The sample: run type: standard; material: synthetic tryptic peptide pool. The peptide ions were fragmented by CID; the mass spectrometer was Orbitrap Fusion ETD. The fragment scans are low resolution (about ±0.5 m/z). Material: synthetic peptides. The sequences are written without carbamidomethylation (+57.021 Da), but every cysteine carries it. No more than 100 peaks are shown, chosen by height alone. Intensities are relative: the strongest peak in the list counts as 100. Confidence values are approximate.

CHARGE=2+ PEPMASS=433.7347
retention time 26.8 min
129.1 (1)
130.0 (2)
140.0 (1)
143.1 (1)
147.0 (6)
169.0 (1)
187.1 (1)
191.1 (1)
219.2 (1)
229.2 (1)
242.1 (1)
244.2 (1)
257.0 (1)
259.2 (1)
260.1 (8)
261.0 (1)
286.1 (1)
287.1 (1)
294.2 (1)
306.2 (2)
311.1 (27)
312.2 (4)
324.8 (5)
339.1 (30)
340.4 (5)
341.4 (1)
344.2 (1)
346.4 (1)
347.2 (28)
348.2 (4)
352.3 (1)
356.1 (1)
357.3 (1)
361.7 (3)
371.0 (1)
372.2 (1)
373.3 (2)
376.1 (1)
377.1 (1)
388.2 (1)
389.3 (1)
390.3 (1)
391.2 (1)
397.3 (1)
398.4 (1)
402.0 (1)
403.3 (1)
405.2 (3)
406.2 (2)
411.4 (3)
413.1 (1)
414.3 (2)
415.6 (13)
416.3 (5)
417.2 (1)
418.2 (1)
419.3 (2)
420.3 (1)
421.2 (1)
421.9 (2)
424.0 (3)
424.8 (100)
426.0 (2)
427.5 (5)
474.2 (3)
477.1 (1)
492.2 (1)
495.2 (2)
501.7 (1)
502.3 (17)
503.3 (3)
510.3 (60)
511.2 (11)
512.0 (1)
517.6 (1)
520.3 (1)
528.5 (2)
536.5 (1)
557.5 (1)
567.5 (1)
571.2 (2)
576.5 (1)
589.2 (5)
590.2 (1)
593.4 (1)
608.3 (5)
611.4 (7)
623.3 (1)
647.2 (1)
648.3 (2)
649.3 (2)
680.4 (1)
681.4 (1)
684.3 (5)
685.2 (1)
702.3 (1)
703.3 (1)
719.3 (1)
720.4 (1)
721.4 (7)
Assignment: EGGIYSLK, 99%
Molecular formula: C39H63N9O13 | Calculated mass: 865.4545 Da | Error: +0.4 ppm | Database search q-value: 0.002 | Cleavage: one end was not made by the enzyme | Order taken from the database: E1-I4
Matched peaks: precursor-H2O^2+ (424.8), y4 (510.3), b4-H2O (339.1), y3 (347.2), b5-H2O (502.3), y4 M+1 (511.2), y2 (260.1), y1 (147.0), b6-H2O (589.2), b5-H2O M+1 (503.3), b6-H2O M+1 (590.2)